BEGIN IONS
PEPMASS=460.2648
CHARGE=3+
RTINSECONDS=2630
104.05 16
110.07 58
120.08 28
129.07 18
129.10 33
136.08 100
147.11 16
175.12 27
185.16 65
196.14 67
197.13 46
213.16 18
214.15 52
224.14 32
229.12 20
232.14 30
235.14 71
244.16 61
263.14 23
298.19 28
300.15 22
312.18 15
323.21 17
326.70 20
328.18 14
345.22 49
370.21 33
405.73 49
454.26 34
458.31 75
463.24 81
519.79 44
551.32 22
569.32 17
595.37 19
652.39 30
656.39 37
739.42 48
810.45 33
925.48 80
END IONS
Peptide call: QIVIDASGHLLGR 99%
Modifications: none | Error: -0.2 ppm | Intensity explained: 65% | Protein: Large ribosomal subunit protein uL13 (LOC116306645, A0A6P8IZI8) | Protein positions: 6-18 | Measured neutral mass: 1377.773 Da
Ions assigned:
- 110.07: Imm-H
- 175.12: y1
- 185.16: internal IV-CO
- 213.16: internal IV
- 214.15: a2
- 224.14: b2-H2O
- 229.12: internal ID
- 232.14: y2
- 298.19: y5 2+
- 300.15: internal IDA
- 323.21: b3-H2O
- 326.70: y6 2+
- 328.18: internal VID
- 345.22: y3
- 370.21: y7 2+
- 405.73: y8 2+
- 454.26: p-H2O 3+
- 458.31: y4
- 463.24: y9 2+
- 519.79: y10 2+
- 551.32: b5-H2O
- 595.37: y5
- 652.39: y6
- 739.42: y7
- 810.45: y8
- 925.48: y9

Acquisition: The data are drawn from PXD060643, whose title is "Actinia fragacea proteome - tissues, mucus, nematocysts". Sample from Actinia fragacea. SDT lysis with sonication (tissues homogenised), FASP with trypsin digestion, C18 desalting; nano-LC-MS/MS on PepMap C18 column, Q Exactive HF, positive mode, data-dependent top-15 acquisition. Conditions of this sample: material: nematocysts; extract: SDT buffer protein extract, trypsin digest. Protease: trypsin. The mass spectrometer was Q Exactive HF.